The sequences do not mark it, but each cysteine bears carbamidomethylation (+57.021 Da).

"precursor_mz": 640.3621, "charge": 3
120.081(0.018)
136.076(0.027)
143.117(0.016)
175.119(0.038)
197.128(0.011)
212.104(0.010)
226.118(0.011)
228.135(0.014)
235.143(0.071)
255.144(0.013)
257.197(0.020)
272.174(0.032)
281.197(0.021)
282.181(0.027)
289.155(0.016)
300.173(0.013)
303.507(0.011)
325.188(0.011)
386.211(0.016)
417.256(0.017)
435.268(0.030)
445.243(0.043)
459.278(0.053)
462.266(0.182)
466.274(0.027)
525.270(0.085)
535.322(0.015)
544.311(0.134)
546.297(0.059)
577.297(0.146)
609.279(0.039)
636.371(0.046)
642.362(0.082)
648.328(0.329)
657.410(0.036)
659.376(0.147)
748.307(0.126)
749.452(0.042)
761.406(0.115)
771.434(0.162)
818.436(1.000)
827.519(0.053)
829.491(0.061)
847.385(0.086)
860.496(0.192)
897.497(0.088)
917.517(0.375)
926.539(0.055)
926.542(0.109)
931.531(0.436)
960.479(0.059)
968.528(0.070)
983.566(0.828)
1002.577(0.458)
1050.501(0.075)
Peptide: LALHPASGLAAVGLADSSIR
Reliability: 99%
Runners-up: nothing close
Monoisotopic mass: 1918.0636 Da
Matched intensity: 55%
Protein match: Small-subunit processome Utp21 domain-containing protein (CHLRE_10g466250v5, A0A2K3DCA0)
Protein's organism: Chlamydomonas reinhardtii
Neutral mass: 1918.064 Da
Residues the ladder does not order: L1-H4, P5-L9, S17-I19
Peak assignments: y1+ +R 175.119, y4+ +SSI 462.266, y5+ +D 577.297, y5++ 289.155, y6+ +A 648.328, y7+ +L 761.406, y8+ +G 818.436, y9+ +V 917.517, b4+ 435.268, b9+ 860.496, b10+ +A 931.531, b10++ 466.274, b11+ +A 1002.577, b14++ +VGL 636.371, y4-NH3+ 445.243, b4-H2O+ 417.256, int(AVG) 228.135

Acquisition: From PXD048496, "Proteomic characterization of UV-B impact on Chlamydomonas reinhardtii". The sample was prepared from Chlamydomonas reinhardtii. Sample conditions: material: cells, membrane-enriched pellet; treatment: control (UV-B blocked); time: 16 h; medium: High Salt Medium. The protein sample was treated with trypsin for digestion. Instrument of acquisition: Q Exactive HF.